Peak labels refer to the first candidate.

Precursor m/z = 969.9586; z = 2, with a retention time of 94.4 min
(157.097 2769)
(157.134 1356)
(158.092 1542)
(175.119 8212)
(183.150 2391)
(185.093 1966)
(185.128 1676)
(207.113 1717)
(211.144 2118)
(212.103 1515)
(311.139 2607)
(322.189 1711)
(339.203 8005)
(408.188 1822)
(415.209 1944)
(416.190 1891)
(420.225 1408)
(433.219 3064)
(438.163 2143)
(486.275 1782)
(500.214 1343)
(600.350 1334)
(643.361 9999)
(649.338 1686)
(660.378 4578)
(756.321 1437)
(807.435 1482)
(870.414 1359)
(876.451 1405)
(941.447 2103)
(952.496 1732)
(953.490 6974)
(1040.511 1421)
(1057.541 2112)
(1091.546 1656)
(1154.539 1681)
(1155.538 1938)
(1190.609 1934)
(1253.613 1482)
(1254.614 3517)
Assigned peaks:
| m/z | ion |
|---|---|
| 756.321 | y6 |
| 1154.539 | y10 |
| 1253.613 | y11 |
| 185.093 | b2 |
| 500.214 | b5 |
| 876.451 | y8-CH4SO |
| 157.097 | a2 |
| 1155.538 | y10 isotope |
Proposed peptides:
* SPNSNSVVDVALFM[+15.9949]DEAK	90%
Chemical formula: C82H131N21O31S; Precursor mass error: -0.7 ppm; Intensity explained: 14%; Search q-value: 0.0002; From protein: Uncharacterized protein (101744109, A0A8R1WIC9); Location: 140-157; Taxon: Bombyx mori; Observed mass: 1937.903 Da

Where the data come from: Biological source: Bombyx mori. The sample: material: whole animal; time: egg, freshly laid (white); stage: egg. The digesting enzyme was trypsin. MS instrument: Orbitrap Exploris 480 | fragmentation: HCD.